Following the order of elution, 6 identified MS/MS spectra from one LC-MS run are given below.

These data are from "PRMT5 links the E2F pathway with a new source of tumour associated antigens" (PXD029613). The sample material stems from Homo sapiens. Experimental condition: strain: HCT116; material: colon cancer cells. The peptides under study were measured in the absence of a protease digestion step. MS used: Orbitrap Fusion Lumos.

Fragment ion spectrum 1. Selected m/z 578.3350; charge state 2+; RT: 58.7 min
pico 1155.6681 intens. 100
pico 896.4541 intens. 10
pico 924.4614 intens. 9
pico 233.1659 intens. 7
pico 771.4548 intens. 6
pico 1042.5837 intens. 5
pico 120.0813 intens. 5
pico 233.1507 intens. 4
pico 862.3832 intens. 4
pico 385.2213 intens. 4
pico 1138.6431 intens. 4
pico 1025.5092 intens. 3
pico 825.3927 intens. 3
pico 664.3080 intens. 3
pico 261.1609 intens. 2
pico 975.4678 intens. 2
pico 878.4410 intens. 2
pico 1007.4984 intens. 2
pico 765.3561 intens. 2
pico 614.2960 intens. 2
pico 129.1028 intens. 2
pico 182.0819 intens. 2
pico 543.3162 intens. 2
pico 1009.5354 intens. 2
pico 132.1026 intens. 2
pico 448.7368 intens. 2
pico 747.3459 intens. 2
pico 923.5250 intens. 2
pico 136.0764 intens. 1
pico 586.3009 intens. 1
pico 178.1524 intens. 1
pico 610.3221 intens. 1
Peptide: RLDWPVRTL [0.90]
Modifications: none; Elemental formula: C53H86N16O13; Order not fixed by the main ion series: R1-D3, W4-R7
Matched peaks:
| m/z | ion |
|---|---|
| 132.10 | y1 |
| 233.15 | y2 |
| 771.45 | y6 |
| 385.22 | b3 |
| 923.53 | b7 |
| 1155.67 | precursor |
Probable co-eluting peptide: FLSEHPNVTL [z=2] - b2 261.16, y5 543.32, b5 614.30, b7 825.39, y8 896.45, b8 924.46, y9 1009.54, b9 1025.51

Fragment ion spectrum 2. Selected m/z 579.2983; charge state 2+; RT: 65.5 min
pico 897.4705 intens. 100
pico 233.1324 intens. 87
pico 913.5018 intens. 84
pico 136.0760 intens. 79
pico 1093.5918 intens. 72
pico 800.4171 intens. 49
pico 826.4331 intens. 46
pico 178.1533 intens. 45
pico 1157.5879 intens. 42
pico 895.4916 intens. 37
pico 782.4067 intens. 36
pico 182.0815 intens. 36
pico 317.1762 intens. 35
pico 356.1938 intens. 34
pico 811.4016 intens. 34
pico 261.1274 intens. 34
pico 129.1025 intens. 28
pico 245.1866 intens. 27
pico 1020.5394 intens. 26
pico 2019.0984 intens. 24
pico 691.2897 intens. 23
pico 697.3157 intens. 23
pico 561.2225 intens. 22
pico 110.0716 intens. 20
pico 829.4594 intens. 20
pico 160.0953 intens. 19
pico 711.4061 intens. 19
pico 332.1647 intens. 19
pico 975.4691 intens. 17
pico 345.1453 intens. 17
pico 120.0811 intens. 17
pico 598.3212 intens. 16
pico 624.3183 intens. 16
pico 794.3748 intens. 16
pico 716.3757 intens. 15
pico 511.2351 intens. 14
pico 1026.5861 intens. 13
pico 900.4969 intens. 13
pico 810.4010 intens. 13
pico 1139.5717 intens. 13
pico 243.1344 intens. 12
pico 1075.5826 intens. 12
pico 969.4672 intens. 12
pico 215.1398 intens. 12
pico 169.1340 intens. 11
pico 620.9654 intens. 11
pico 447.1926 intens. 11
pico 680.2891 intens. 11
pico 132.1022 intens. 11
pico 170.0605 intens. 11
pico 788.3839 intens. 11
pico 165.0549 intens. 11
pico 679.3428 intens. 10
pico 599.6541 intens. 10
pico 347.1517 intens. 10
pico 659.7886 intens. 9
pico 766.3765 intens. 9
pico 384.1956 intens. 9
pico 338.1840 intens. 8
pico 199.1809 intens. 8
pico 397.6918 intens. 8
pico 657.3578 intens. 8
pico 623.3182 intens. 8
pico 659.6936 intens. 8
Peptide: M(+15.99)LADIEIHSI [0.99]
Modifications: oxidation on M1; Elemental formula: C50H84N12O17S; Order not fixed by the main ion series: M1-L2, E6-I7, H8-S9
Matched peaks:
| m/z | ion |
|---|---|
| 132.10 | y1 |
| 356.19 | y3 |
| 598.32 | y5 |
| 711.41 | y6 |
| 826.43 | y7 |
| 897.47 | y8 |
| 261.13 | b2 |
| 332.16 | b3 |
| 447.19 | b4 |
| 338.18 | y3-H2O |
| 233.13 | a2 |
| 1157.59 | precursor |
| 110.07 | imm. H |

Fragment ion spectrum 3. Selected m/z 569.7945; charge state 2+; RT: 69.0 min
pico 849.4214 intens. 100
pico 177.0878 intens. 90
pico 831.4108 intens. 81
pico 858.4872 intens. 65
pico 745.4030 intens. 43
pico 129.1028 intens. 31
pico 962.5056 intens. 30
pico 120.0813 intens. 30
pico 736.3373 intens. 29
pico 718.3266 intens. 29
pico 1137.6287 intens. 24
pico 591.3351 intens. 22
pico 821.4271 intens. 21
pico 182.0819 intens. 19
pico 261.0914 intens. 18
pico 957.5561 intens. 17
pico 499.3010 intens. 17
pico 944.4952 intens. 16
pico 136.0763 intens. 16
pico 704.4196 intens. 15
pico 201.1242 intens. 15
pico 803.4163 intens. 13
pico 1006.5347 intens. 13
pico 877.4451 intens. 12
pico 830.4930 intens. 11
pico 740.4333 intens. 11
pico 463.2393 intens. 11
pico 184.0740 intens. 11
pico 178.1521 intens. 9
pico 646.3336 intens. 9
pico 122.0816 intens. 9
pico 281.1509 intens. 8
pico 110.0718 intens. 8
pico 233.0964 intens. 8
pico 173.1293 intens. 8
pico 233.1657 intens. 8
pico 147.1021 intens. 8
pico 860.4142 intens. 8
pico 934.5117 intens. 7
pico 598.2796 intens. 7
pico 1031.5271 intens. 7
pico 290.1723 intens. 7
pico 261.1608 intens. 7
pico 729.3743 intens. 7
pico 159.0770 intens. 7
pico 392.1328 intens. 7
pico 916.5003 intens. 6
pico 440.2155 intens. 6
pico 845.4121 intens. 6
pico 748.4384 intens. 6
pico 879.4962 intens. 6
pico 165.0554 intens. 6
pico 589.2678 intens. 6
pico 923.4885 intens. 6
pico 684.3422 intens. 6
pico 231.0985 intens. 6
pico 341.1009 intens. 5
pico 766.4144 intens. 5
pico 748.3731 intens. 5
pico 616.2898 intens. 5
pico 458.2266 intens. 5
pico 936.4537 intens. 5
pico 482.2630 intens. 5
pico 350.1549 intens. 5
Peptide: EEKAMFLISA [0.99]
Modifications: none; Elemental formula: C51H83N11O16S; Order not fixed by the main ion series: E1-A4, S9-A10
Matched peaks:
| m/z | ion |
|---|---|
| 177.09 | y2 |
| 290.17 | y3 |
| 458.23 | b4 |
| 589.27 | b5 |
| 736.34 | b6 |
| 849.42 | b7 |
| 962.51 | b8 |
| 159.08 | y2-H2O |
| 440.22 | b4-H2O |
| 718.33 | b6-H2O |
| 831.41 | b7-H2O |
| 944.50 | b8-H2O |
| 1031.53 | b9-H2O |
| 231.10 | a2 |
| 821.43 | a7 |
| 934.51 | a8 |
| 173.13 | IS-CO internal |
| 201.12 | IS internal |
| 233.17 | FL-CO internal |
| 261.16 | FL internal |
| 350.15 | AMF internal |
| 463.24 | AMFL internal |
| 120.08 | imm. F |

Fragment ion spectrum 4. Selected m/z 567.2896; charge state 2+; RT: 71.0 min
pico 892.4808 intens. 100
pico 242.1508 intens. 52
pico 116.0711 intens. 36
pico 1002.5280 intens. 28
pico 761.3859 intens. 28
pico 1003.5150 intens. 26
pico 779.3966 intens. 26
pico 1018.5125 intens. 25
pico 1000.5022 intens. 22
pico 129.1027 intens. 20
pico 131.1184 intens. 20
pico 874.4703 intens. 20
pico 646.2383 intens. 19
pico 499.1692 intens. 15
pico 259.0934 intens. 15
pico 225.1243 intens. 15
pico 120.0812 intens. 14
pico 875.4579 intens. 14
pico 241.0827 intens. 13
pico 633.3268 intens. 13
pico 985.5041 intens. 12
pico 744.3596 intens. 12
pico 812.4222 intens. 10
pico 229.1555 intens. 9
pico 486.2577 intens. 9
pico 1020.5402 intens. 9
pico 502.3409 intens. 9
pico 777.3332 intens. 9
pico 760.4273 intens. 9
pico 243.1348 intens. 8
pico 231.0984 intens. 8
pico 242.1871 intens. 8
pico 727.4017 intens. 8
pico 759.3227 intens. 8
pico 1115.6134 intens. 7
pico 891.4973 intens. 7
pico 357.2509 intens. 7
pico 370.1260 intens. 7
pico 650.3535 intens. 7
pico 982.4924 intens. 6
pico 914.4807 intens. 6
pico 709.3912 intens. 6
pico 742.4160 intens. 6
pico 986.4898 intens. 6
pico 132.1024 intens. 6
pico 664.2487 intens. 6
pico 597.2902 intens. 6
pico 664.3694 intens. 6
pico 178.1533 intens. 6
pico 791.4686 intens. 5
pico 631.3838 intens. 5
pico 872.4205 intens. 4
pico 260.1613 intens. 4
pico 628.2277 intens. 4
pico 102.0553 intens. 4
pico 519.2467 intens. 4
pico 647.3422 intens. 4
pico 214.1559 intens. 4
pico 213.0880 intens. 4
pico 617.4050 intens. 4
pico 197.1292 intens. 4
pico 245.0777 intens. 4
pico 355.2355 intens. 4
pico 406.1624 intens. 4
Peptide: EEEEFLKLP [0.99]
Modifications: none; Elemental formula: C52H80N10O18; Order not fixed by the main ion series: none
Matched peaks:
| m/z | ion |
|---|---|
| 116.07 | y1 |
| 229.16 | y2 |
| 357.25 | y3 |
| 617.41 | y5 |
| 259.09 | b2 |
| 664.25 | b5 |
| 777.33 | b6 |
| 1018.51 | b8 |
| 241.08 | b2-H2O |
| 370.13 | b3-H2O |
| 499.17 | b4-H2O |
| 646.24 | b5-H2O |
| 759.32 | b6-H2O |
| 1000.50 | b8-H2O |
| 102.06 | a1 |
| 231.10 | a2 |
| 406.16 | EEF internal |
| 502.34 | FLKL internal |
| 519.25 | EEFL internal |
| 120.08 | imm. F |
Probable co-eluting peptide: LQLDKEFQL [z=2] - y1 132.10, b2 242.15, y2 260.16, b3 355.24, y5 664.37, b6 727.40, y6 779.40, b7 874.47, y7 892.48, b8 1002.53, y8 1020.54

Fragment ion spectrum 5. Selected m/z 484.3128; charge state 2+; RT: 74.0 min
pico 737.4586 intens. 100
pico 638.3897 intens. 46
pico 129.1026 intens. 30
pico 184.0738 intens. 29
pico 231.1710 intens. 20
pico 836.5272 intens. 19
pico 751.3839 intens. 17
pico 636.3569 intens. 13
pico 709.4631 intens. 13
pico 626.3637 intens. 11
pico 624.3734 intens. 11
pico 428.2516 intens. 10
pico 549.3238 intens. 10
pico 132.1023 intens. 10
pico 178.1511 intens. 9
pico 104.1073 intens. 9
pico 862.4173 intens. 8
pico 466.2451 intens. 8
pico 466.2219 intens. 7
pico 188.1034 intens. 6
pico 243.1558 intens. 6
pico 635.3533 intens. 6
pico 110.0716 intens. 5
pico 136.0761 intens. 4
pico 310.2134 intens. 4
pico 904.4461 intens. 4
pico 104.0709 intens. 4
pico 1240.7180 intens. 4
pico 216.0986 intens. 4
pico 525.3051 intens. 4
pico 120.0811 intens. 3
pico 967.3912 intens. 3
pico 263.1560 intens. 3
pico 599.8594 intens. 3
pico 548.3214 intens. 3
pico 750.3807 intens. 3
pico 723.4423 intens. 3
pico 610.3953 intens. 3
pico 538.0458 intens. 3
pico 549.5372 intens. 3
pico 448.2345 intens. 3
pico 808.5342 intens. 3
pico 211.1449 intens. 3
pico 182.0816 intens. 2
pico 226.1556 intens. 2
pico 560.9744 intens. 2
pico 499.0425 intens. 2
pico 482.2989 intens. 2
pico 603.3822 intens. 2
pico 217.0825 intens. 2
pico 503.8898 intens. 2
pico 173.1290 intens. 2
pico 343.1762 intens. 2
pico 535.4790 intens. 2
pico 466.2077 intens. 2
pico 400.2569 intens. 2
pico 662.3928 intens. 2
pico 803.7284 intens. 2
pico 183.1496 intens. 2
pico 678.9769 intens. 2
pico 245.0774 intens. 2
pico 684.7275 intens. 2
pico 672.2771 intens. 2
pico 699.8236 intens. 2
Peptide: KADIPLVVL [0.90]; or DLKAPVIVI [0.05]
More than one peptide fits the precursor and some of the fragments.
Modifications: none; Elemental formula: C46H82N10O12; Order not fixed by the main ion series: K1-I4
Matched peaks, taking the likeliest candidate:
| m/z | ion |
|---|---|
| 132.10 | y1 |
| 231.17 | y2 |
| 428.25 | b4 |
| 525.31 | b5 |
| 263.16 | b5^2 |
| 638.39 | b6 |
| 737.46 | b7 |
| 836.53 | b8 |
| 400.26 | a4 |
| 610.40 | a6 |
| 709.46 | a7 |
| 808.53 | a8 |
| 183.15 | IP-CO internal |
| 211.14 | IP internal |
| 310.21 | PLV internal |

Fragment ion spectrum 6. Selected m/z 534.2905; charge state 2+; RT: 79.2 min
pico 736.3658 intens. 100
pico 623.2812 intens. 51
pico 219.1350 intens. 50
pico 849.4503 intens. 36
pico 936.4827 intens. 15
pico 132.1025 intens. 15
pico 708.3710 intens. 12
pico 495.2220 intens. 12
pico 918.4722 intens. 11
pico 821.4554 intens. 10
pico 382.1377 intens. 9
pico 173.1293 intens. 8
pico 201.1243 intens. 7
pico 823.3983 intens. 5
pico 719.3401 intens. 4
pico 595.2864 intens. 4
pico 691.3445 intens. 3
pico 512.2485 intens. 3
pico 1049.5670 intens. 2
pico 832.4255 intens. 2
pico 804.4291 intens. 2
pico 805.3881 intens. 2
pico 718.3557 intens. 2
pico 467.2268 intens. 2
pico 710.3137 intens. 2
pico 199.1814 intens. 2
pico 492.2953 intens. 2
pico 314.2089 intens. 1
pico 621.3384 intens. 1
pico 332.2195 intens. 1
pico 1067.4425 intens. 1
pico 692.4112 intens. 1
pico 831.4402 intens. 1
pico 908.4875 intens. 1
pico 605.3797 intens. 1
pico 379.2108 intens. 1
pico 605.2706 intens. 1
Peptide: DEHLQLISL [0.99]
Modifications: none; Elemental formula: C47H78N12O16; Order not fixed by the main ion series: D1-H3
Matched peaks:
| m/z | ion |
|---|---|
| 132.10 | y1 |
| 219.14 | y2 |
| 332.22 | y3 |
| 382.14 | b3 |
| 495.22 | b4 |
| 623.28 | b5 |
| 736.37 | b6 |
| 849.45 | b7 |
| 936.48 | b8 |
| 201.12 | y2-H2O |
| 314.21 | y3-H2O |
| 605.27 | b5-H2O |
| 718.36 | b6-H2O |
| 719.34 | b6-NH3 |
| 831.44 | b7-H2O |
| 832.43 | b7-NH3 |
| 918.47 | b8-H2O |
| 467.23 | a4 |
| 595.29 | a5 |
| 708.37 | a6 |
| 821.46 | a7 |
| 908.49 | a8 |
| 379.21 | HLQ internal |
| 492.30 | HLQL internal |